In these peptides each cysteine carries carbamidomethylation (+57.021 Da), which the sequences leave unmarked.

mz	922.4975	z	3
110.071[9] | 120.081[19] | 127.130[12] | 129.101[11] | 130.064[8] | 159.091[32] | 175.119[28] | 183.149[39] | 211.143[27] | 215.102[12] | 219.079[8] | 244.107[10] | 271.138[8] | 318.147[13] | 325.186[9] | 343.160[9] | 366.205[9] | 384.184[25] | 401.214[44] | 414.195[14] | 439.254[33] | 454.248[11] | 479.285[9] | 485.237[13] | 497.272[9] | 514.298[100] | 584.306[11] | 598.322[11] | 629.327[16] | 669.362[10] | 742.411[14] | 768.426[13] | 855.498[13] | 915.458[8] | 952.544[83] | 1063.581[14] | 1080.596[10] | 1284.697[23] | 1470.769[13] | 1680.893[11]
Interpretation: VDVQAALAM[+15.9949]VAPIWGFQPLLDIPER (very high, 99%)
Calculated mass: 2764.4622 Da
Error: +3.1 ppm
Explained intensity: 87%
Backbone bonds with an ion: 15 of 24
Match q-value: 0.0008
Order taken from the database: V1-D2, V3-A6, L7-A8, V10-A11, P12-I13, G15-F16, P23-E24
Labelled peaks: 120.081 imm(F) | 159.091 imm(W) | 175.119 y_1 | 183.149 PI-CO internal | 211.143 PI internal | 215.102 b_2 | 219.079 AM[+15.9949] internal | 244.107 WG internal | 271.138 QAA internal | 318.147 AM[+15.9949]V internal | 343.160 DVQ internal | 384.184 y_3-NH3 | 401.214 y_3 | 414.195 DVQA internal | 439.254 PLLD internal | 454.248 PIWG internal | 497.272 y_4-NH3 | 514.298 y_4 | 584.306 b_6 | 629.327 y_5 | 742.411 y_6 | 768.426 b_8 | 855.498 y_7 | 915.458 b_9 | 952.544 y_8 | 1063.581 y_9-NH3 | 1080.596 y_9 | 1284.697 y_11 | 1470.769 y_12 | 1680.893 y_14

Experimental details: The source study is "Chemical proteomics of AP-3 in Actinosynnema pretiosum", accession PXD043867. The sample was taken from Actinosynnema pretiosum. Sample details: strain: ATCC 31280; material: mycelium cell lysate; genotype: wild type; extract: photoaffinity probe pull-down, streptavidin enrichment; tmt mix: dead-YNE control probe (126) and QG-YNE AP-3 probe (127). Peptides were generated by digestion with trypsin. These are HCD spectra acquired on Orbitrap Fusion Lumos.